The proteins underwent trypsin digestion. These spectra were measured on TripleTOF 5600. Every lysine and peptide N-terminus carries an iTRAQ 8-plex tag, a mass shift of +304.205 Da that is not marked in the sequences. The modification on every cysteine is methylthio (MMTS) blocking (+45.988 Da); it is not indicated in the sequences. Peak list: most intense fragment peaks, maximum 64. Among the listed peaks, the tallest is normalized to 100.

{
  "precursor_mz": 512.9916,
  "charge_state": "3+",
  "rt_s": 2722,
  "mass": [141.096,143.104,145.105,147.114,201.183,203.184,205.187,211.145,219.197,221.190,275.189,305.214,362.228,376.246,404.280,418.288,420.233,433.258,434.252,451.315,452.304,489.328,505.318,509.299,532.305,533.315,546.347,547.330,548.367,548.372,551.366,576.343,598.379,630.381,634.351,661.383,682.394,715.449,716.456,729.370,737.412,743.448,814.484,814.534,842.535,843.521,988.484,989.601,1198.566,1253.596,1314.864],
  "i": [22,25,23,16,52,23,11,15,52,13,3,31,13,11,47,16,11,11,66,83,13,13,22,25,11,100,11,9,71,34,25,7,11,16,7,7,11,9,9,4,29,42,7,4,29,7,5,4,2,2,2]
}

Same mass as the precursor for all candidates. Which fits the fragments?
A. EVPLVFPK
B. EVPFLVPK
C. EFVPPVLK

Best fit: A

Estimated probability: 0.99
Ions assigned:
y1 +K: 451.32
y2 +P: 548.37
b1 +E: 434.25
b2 +V: 533.32
b3 +P: 630.38
b4 +L: 743.45
b5 +V: 842.54
b6 +F: 989.60
a5: 814.53
cleaved tag: 305.21